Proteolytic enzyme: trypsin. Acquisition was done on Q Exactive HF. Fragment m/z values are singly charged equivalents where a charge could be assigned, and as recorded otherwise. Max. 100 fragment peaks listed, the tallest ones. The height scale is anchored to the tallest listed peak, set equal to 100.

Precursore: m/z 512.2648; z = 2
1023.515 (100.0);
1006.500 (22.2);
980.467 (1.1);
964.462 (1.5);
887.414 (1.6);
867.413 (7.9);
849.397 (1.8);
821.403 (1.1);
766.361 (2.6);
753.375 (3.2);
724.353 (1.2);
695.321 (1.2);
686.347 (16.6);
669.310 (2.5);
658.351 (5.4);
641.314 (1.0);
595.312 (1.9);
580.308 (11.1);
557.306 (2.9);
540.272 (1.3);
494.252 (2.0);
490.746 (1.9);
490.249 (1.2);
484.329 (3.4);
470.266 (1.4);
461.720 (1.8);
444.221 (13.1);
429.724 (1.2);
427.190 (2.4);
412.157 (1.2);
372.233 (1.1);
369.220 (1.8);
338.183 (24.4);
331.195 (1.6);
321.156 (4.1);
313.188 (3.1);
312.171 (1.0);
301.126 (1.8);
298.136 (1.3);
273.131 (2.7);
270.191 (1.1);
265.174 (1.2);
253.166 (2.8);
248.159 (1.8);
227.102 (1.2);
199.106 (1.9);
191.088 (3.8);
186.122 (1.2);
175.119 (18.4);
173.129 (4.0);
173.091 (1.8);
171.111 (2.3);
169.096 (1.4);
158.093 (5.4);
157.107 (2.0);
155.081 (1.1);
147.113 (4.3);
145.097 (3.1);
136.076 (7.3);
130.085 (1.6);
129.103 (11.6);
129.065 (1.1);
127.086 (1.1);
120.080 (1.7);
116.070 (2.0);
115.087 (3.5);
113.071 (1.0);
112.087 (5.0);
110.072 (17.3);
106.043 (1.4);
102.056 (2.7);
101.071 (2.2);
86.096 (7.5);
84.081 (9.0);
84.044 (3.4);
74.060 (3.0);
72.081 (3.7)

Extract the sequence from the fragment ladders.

Precursor (2+) at m/z 512.2648: neutral mass 1022.515 Da.

y ladder from the C-terminus, baseline water + proton = 19.018:
y1 175.119: +156.101 = R
y2 338.183: +163.064 = Y
y4 580.308: +242.125 = a gap (could be E + L/I, or K + N, in either order)
y(n) 867.413: +287.105 = a gap, not read here
Whole peptide (MH+) minus the last y ion: 156.11 = R

b ladder (N-terminus first), start = proton (1.007):
b(n) 444.221: +443.214 = a gap, not read here
b(n) 557.306: +113.085 = L/I
b(n) 686.347: +129.041 = E
What remains between the final b ion and the whole peptide (MH+, less water)? 319.16 = a gap (could be R + Y, in either order)

From these steps alone: R[287.105 Da]LEYR. Mass does not tell L from I, so L stands for either.

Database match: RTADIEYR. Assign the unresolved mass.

- TAD: calculated 287.112, observed 287.105
The peptide's calculated mass is 1022.515 Da.

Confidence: firm, 99%
What each peak is: 175.119 (y1) | 338.183 (y2) | 580.308 (y4) | 867.413 (y7) | 444.221 (b4) | 557.306 (b5) | 686.347 (b6) | 157.107 (y1-H2O) | 158.093 (y1-NH3) | 321.156 (y2-NH3) | 312.171 (b3-NH3) | 427.190 (b4-NH3) | 540.272 (b5-NH3) | 658.351 (a6) | 1023.515 (parent) | 74.060 (imm. T) | 84.044 (imm. E-H2O) | 86.096 (imm. L/I) | 102.056 (imm. E) | 112.087 (imm. R-NH3) | 136.076 (imm. Y)